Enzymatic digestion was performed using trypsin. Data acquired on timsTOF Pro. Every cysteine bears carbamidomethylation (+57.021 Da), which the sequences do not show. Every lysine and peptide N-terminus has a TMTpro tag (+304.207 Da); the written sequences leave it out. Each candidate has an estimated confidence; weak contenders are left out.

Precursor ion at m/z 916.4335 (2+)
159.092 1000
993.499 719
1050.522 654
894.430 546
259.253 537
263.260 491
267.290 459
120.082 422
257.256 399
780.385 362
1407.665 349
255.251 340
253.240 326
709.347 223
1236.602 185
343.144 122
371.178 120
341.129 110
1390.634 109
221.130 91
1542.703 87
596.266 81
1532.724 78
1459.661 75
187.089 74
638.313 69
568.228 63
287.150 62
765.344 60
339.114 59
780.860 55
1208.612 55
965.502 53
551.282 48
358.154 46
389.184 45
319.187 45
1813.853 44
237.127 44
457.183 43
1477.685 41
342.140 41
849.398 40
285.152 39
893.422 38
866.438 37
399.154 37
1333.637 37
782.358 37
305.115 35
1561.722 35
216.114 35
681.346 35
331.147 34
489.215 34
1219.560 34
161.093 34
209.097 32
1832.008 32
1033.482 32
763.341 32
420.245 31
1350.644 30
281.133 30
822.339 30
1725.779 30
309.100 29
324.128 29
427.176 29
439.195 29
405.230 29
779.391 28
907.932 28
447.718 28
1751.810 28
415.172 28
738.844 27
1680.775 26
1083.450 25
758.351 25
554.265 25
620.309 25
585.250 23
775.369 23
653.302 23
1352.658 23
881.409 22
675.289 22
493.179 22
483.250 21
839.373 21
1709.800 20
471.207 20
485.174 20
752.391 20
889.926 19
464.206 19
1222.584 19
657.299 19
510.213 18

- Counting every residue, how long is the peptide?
  Length: 15 residues.

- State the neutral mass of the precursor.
  1830.852 Da, which is the difference m/z − 1.00728 multiplied by 2.

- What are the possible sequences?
  DMSAANVGWNGSTFA (prob. 99%)

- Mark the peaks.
  237.13 y(2) +FA, 596.27 y(6), 839.37 y(8) +GW, 420.25 b(1) +D, 551.28 b(2) +M, 638.31 b(3) +S, 709.35 b(4) +A, 780.39 b(5) +A, 894.43 b(6) +N, 993.50 b(7) +V, 1050.52 b(8) +G, 1236.60 b(9) +W, 1350.64 b(10) +N, 1407.67 b(11) +G, 822.34 y(8)-NH3, 620.31 b(3)-H2O, 1390.63 b(11)-NH3, 1477.69 b(12)-NH3, 1725.78 b(14)-NH3, 752.39 a(5), 866.44 a(6), 965.50 a(7), 1208.61 a(9), 358.15 int GWN, 415.17 int GWNG, 120.08 Imm-F, 159.09 Imm-W

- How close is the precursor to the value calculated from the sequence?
  Theoretical m/z 916.4338; mass error -0.4 ppm.